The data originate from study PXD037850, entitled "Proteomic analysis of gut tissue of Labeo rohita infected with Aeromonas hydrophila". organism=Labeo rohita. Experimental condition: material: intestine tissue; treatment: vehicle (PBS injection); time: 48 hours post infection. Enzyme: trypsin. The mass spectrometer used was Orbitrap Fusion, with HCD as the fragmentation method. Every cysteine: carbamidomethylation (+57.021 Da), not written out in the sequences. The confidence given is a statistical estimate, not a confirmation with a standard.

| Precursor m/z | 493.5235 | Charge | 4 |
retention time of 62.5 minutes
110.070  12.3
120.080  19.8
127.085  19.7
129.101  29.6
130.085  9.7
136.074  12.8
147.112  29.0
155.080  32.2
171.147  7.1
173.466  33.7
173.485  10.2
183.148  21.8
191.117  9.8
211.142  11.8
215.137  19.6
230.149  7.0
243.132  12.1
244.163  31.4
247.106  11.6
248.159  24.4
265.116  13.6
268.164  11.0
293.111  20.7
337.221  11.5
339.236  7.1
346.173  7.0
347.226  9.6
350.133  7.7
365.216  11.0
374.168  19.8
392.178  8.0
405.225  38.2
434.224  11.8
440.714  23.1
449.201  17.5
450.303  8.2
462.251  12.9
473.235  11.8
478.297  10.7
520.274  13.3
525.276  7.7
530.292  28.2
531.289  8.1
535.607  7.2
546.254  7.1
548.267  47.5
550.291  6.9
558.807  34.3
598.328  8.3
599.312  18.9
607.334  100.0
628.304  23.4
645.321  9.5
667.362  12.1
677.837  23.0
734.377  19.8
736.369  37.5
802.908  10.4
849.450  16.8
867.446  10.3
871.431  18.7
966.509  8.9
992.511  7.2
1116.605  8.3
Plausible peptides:
1. EYVVGPLPGPLLHHDVTK	99%
Modifications: none
Formula: C92H143N23O25
Calculated mass: 1970.0625 Da
Mass error: +1.2 ppm
Matched intensity: 63%
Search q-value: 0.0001
From protein: Amine oxidase (ROHU_015415, A0A498NNS7)
Protein's organism: Labeo rohita
Measured neutral mass: 1970.065 Da
Fragment matches: 110.070 imm H, 127.085 int. GP-CO, 129.101 y_1-H2O, 130.085 y_1-NH3, 136.074 imm Y, 147.112 y_1, 155.080 int. GP, 183.148 int. PL-CO, 211.142 int. PL, 230.149 y_2-H2O, 248.159 y_2, 265.116 a_2, 268.164 int. GPL, 293.111 b_2, 347.226 y_3, 365.216 int. GPLP, 374.168 b_3-H2O, 392.178 b_3, 405.225 y_11+++, 462.251 y_4, 473.235 b_4-H2O, 478.297 int. PGPLL, 520.274 a_5, 530.292 y_9++, 548.267 b_5, 550.291 y_10-NH3++, 558.807 y_10++, 598.328 y_11-H2O++, 599.312 y_5, 607.334 y_11++, 645.321 b_6, 736.369 y_6, 849.450 y_7, 1116.605 y_10